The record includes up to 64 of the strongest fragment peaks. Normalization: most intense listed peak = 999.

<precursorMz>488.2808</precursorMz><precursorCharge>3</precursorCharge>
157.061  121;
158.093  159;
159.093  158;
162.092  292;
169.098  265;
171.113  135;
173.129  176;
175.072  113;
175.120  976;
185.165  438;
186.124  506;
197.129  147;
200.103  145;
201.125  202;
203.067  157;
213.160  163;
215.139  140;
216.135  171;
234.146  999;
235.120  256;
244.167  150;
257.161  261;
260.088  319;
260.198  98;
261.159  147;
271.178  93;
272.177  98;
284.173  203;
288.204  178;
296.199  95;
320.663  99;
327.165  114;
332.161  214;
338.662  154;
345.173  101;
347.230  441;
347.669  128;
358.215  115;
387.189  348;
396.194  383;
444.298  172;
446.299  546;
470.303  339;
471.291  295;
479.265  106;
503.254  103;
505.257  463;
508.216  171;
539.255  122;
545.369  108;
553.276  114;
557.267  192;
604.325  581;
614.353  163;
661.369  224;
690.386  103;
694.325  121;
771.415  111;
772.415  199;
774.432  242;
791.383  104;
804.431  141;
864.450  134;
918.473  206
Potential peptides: {"VYK[Carbamidomethyl]LENNVVLSK": "55%", "[Carbamidomethyl]-VYKLENNVVLSK": "10%", "VYKLE[Carbamidomethyl]NNVVLSK": "5%"}
Annotation for the leading candidate: [(215.139, "y4-NH3 2+"), (216.135, "y2-H2O"), (234.146, "y2"), (347.230, "y3"), (446.299, "y4"), (545.369, "y5"), (690.386, "b5"), (804.431, "b6"), (918.473, "b7")]

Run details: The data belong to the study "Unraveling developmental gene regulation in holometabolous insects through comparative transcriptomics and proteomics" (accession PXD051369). The analysed material came from Bombyx mori. Conditions of this sample: material: whole animal; time: pupa, day 3 post-pupation; stage: pupa. Cleaved with trypsin. Setup: Orbitrap Exploris 480, HCD.